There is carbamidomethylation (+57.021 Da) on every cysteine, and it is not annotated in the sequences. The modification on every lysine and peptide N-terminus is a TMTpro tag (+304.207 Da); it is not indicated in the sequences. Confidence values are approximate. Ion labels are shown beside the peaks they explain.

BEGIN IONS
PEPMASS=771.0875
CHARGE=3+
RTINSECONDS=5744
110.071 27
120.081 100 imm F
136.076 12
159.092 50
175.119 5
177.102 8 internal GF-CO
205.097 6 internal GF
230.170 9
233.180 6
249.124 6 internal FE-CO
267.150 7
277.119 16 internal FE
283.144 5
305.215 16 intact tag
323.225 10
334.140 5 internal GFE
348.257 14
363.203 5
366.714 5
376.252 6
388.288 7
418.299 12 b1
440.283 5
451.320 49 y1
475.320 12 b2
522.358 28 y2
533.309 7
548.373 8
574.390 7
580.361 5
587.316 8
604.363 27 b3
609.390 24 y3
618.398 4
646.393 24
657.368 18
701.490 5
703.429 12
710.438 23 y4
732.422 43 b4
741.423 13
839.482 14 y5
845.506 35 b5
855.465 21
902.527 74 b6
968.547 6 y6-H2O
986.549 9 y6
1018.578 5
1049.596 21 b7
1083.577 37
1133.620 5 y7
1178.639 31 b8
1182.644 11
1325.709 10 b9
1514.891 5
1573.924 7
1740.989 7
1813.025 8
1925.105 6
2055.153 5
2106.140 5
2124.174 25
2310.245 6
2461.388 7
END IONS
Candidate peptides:
1. LGEQLGFEFFETSAK, 0.99
Modified residues: only the fixed ones | Molecular formula: C95[13C]14H165N19[15N]4O31 | Mass error: +0.6 ppm | Share of listed intensity explained: 57% | Neutral mass: 2310.241 Da | Stretches of unproven order: none

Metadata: The sample was sourced from Rattus norvegicus. Recorded for this sample: material: hippocampus; time: aged (70 weeks old at start); tmt mix: ethanol gavage and water gavage rats; fraction: 8. Digestion protease: trypsin. Instrument of acquisition: Q Exactive HF.